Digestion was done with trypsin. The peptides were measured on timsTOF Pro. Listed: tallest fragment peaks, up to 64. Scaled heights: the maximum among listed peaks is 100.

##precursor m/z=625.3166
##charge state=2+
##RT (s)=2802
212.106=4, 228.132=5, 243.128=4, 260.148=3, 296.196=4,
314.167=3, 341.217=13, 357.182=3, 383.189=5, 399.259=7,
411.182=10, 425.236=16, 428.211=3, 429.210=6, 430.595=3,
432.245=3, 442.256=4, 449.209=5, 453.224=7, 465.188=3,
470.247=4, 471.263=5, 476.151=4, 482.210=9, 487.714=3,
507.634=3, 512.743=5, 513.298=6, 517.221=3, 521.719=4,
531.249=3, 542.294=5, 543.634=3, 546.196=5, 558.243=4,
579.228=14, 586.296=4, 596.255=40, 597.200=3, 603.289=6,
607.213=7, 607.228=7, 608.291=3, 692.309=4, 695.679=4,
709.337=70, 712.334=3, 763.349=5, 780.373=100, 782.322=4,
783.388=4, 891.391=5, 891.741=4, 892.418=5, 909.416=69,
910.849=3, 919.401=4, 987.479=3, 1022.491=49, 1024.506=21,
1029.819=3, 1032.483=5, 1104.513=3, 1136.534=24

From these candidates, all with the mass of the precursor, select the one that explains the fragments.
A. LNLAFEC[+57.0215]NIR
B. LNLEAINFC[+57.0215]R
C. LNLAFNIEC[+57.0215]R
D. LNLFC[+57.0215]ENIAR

Answer B: LNLEAINFC[+57.0215]R. Matching b and y ions: 5 for A, 9 for B, 5 for C and 6 for D.

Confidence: confident
Assignments: b2 at 228.132, internal LEA at 314.167, b3 at 341.217, internal NLEA at 428.211, b4-NH3 at 453.224, y3-NH3 at 465.188, y3 at 482.210, y4-NH3 at 579.228, y4 at 596.255, y5-NH3 at 692.309, y5 at 709.337, y6-NH3 at 763.349, y6 at 780.373, y7-H2O at 891.391, y7 at 909.416, y8 at 1022.491, y9 at 1136.534